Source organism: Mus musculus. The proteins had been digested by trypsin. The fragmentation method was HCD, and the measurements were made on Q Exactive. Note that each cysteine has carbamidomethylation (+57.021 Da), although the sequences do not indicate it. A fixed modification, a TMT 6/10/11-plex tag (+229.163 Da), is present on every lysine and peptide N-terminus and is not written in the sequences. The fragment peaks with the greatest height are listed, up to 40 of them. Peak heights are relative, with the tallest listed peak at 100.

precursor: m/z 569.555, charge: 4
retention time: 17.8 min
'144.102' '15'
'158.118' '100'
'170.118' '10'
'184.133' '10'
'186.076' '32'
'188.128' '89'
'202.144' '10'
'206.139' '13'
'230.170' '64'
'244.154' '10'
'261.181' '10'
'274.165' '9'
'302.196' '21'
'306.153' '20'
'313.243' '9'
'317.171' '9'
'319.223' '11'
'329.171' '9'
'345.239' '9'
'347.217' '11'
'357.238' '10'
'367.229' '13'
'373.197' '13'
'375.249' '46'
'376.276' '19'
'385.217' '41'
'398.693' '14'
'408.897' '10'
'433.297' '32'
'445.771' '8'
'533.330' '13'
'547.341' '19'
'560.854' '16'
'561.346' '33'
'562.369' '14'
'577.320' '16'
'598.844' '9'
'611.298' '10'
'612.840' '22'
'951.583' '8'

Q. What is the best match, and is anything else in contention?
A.
1. HEDANKAVEEM(ox)NGK - confident, 99%

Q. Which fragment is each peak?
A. 376.276 (y1), 433.297 (y2), 547.341 (y3), 367.229 (b1), 611.298 (b3), 306.153 (b3^2), 398.693 (b5^2), 577.320 (b6^2), 385.217 (b6^3), 612.840 (b7^2), 408.897 (b7^3), 230.170 (cleaved tag)

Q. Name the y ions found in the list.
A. y1, y2 and y3.

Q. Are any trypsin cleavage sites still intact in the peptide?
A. Missed sites: 1, after K6.

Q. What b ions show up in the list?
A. b1, b3, b5, b6 and b7.

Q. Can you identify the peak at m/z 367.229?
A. Peak at m/z 367.229, assigned b1: the first residue (H), charge 1+.